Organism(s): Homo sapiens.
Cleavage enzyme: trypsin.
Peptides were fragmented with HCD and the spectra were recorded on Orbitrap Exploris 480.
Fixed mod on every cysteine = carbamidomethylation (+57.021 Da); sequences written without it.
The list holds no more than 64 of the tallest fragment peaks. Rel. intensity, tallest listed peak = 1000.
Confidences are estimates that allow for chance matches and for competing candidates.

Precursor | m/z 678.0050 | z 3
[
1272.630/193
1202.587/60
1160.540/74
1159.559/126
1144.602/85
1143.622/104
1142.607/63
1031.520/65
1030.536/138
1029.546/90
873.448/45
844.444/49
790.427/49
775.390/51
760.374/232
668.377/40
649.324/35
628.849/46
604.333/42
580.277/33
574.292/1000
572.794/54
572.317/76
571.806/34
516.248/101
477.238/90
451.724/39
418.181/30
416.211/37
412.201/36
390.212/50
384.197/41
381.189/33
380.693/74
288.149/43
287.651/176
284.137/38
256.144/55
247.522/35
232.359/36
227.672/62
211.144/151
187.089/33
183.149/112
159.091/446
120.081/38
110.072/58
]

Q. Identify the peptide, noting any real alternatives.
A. AGPWAPHLEAELWPSQSR (99%)

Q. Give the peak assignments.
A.
- imm(H), 110.072
- imm(W), 159.091
- PW-CO internal, 256.144
- PW internal, 284.137
- y5++, 287.651
- y6++, 380.693
- y3, 390.212
- b4, 412.201
- y4, 477.238
- y5, 574.292
- b6, 580.277
- y11-H2O++, 649.324
- y6, 760.374
- y13++, 775.390
- y7, 873.448
- b11, 1159.559
- y10, 1202.587
- b12, 1272.630

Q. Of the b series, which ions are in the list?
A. b4, b6, b11 and b12.

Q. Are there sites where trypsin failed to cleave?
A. It has none.